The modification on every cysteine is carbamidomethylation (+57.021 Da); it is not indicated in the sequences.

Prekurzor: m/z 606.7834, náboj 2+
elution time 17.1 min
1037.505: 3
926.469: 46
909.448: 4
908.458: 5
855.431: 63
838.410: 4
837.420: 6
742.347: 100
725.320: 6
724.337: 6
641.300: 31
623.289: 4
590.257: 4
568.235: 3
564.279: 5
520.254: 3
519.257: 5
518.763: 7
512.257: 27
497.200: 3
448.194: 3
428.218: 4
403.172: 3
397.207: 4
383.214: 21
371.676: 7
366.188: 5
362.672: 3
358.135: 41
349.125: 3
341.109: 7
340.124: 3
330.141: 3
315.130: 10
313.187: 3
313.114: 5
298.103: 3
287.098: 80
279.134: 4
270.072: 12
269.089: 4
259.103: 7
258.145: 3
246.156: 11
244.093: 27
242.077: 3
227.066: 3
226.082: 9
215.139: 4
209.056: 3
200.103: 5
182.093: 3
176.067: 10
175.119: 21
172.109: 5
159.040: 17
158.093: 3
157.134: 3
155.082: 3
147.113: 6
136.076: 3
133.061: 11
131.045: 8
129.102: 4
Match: (carb)-DQALTEEHAR [99%]
PTMs: carbamylation on the N-terminus
Calculated mass: 1211.5531 Da
Cleavages seen: 9 of 9
From protein: Alpha-actinin-1 (ACTN1, P12814)
Marked peaks:
742.347  y6
287.098  b2
855.431  y7
926.469  y8
358.135  b3
641.300  y5
512.257  y4
383.214  y3
175.119  y1
159.040  b1
270.072  b2-NH3
246.156  y2
131.045  a1
341.109  b3-NH3
259.103  a2
518.763  y9-H2O++
371.676  y6++
724.337  y6-H2O
725.320  y6-NH3
837.420  y7-H2O
519.257  y9-NH3++
200.103  int(QA)
366.188  y3-NH3
908.458  y8-H2O
172.109  int(QA-CO)
269.089  b2-H2O
623.289  y5-H2O
838.410  y7-NH3
909.448  y8-NH3
428.218  y7++
215.139  int(LT)
1037.505  y9-NH3
340.124  b3-H2O
313.187  int(QAL)
497.200  int(TEEH)
362.672  y6-H2O++
158.093  y1-NH3
330.141  a3

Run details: Sample organism: Homo sapiens. Sample details: clinical group: histologically normal; time: adult; material: monocytes; extract: basic reversed-phase peptide fractionation; method: basic reversed-phase fractionation, LTQ Orbitrap Elite; fraction: 04. Protease: trypsin. Fragmented using HCD.